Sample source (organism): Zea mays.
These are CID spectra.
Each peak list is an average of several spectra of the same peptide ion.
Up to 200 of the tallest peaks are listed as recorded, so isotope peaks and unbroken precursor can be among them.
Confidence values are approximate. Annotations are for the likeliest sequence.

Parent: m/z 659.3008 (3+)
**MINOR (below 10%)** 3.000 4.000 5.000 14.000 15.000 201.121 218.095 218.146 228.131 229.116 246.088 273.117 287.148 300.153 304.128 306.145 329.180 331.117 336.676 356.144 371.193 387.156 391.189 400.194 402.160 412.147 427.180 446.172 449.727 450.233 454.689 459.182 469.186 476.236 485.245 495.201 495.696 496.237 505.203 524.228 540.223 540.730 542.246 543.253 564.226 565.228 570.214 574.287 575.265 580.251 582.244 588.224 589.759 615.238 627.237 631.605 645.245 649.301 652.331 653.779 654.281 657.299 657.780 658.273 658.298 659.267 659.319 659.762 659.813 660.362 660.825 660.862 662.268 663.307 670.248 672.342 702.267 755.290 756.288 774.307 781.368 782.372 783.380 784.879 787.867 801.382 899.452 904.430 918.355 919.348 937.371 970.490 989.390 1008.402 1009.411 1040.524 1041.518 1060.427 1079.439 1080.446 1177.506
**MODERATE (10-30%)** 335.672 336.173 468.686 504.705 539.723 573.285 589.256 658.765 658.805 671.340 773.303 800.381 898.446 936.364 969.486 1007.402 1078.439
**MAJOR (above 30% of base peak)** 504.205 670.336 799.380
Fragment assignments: 201.121 [y2-NH3], 229.116 [internal-VE], 273.117 [b4], 287.148 [y5^2], 300.153 [internal-AVE], 306.145 [internal-YAA], 329.180 [y3-H2O], 335.672 [y6^2], 336.173 [y6^2 13C], 336.676 [y6^2 13C2], 356.144 [internal-PEE], 371.193 [internal-AAVE], 391.189 [y7-H2O^2], 400.194 [y7^2], 402.160 [b5], 427.180 [internal-PEEA], 449.727 [y8^2], 450.233 [y8^2 13C], 459.182 [b6], 476.236 [y4], 485.245 [y9^2], 524.228 [internal-PPEEA], 570.214 [b7-H2O], 573.285 [y5], 574.287 [y5 13C], 588.224 [b7], 627.237 [b8-H2O], 645.245 [b8], 652.331 [y6-H2O], 670.336 [y6], 671.340 [y6 13C], 672.342 [y6 13C2], 755.290 [b9-H2O], 756.288 [b9-H2O 13C], 773.303 [b9], 774.307 [b9 13C], 781.368 [y7-H2O], 782.372 [y7-H2O 13C], 783.380 [y7-H2O 13C2], 787.867 [y15^2], 799.380 [y7], 800.381 [y7 13C], 801.382 [y7 13C2], 898.446 [y8], 899.452 [y8 13C], 918.355 [b10-H2O], 919.348 [b10-H2O 13C], 936.364 [b10], 937.371 [b10 13C], 969.486 [y9], 970.490 [y9 13C], 989.390 [b11-H2O], 1007.402 [b11], 1008.402 [b11 13C], 1009.411 [b11 13C2], 1040.524 [y10], 1041.518 [y10 13C], 1060.427 [b12-H2O], 1078.439 [b12], 1079.439 [b12 13C], 1080.446 [b12 13C2], 1177.506 [b13]
Leading candidate: ASGGEGEGQYAAVEPPEEAK
Confidence: firm, 99%
Modified residues: none | Elemental formula: C83H126N22O34 | Bond coverage: 13 of 19